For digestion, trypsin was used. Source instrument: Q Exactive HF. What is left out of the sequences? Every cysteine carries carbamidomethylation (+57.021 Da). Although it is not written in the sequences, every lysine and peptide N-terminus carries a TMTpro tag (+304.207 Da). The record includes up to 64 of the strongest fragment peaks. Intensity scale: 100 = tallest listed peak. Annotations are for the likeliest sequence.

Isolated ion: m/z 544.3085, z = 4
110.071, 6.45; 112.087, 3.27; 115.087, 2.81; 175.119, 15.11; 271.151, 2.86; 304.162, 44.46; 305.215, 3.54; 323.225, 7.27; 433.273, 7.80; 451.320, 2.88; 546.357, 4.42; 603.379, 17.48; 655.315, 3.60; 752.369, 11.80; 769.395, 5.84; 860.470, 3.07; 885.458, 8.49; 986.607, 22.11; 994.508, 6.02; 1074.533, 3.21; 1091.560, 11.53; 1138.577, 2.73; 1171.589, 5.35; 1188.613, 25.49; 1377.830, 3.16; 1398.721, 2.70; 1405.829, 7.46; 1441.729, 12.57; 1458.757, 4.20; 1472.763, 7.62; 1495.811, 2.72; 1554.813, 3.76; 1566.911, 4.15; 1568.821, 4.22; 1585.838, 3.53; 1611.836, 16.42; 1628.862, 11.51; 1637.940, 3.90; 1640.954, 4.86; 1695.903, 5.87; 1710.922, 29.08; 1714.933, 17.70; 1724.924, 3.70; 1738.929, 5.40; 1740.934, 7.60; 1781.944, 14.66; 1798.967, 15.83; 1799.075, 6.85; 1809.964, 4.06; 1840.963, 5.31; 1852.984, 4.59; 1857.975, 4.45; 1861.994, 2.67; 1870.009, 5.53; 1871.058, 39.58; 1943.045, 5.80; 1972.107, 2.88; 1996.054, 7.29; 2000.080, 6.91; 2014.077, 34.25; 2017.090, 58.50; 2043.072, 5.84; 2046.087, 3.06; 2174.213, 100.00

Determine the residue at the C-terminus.
R (arginine).

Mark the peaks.
y1 at 175.119 | y2 at 304.162 | y6 at 769.395 | y8 at 994.508 | y9 at 1091.560 | y10 at 1188.613 | y13 at 1458.757 | y15 at 1628.862 | y17 at 1798.967 | b2 at 433.273 | b3 at 546.357 | b4 at 603.379 | b8 at 986.607 | b12 at 1405.829 | b16 at 1871.058 | y5-NH3 at 655.315 | y6-NH3 at 752.369 | y9-NH3 at 1074.533 | y10-NH3 at 1171.589 | y13-NH3 at 1441.729 | y14-NH3 at 1554.813 | y15-NH3 at 1611.836 | y16-NH3 at 1724.924 | y17-NH3 at 1781.944 | a12 at 1377.830 | parent at 2174.213 | internal GGR at 271.151 | R-NH3 immonium at 112.087 | whole tag at 305.215

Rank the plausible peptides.
* AGLGLGGRPPPQPPRDER: 0.99

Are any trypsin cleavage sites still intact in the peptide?
1 (after R15).

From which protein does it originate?
Similar to human chromosome 1 open reading frame 122 (C5h1orf122, A0ABK0LUK5), residues 113 to 130.

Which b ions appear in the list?
b2, b3, b4, b8, b12 and b16.

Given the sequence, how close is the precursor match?
The m/z should be 544.3083 in theory, so the error is +0.4 ppm.